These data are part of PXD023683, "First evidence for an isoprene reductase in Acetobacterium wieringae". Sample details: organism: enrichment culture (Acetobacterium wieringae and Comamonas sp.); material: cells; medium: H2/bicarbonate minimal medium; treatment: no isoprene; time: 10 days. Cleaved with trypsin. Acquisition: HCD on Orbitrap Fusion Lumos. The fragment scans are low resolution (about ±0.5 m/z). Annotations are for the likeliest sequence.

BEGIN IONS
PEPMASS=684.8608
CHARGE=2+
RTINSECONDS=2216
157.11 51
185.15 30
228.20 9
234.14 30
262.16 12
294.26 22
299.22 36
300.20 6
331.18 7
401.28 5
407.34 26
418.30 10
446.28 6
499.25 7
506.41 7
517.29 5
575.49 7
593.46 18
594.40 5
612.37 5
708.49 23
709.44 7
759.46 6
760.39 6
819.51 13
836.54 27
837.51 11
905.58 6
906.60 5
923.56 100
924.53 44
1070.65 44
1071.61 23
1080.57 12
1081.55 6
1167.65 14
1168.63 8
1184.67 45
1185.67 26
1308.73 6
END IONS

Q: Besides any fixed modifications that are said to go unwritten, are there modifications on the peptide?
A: No reportable modification.

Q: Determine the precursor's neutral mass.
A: The expression (m/z − 1.00728) × 2 evaluates to 1367.707 Da.

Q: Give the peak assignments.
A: 294.26 y2 | 407.34 y3 | 506.41 y4 | 593.46 y5 | 708.49 y6 | 836.54 y7 | 923.56 y8 | 1070.65 y9 | 1184.67 y10 | 185.15 b2 | 299.22 b3 | 446.28 b4 | 575.49 y5-H2O | 819.51 y7-NH3 | 905.58 y8-H2O | 1167.65 y10-NH3 | 759.46 b7-NH3 | 157.11 a2 | 418.30 a4 | 594.40 y5 M+1 | 709.44 y6 M+1 | 837.51 y7 M+1 | 924.53 y8 M+1 | 1071.61 y9 M+1 | 1168.63 y10-NH3 M+1 | 1185.67 y10 M+1

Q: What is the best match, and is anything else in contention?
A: ALNFSQDSVLFK [99%]

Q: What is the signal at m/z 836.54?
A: The signal at m/z 836.54 is annotated y7: the last 7 residues (QDSVLFK), charge 1+.

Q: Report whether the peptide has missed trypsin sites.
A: No, none.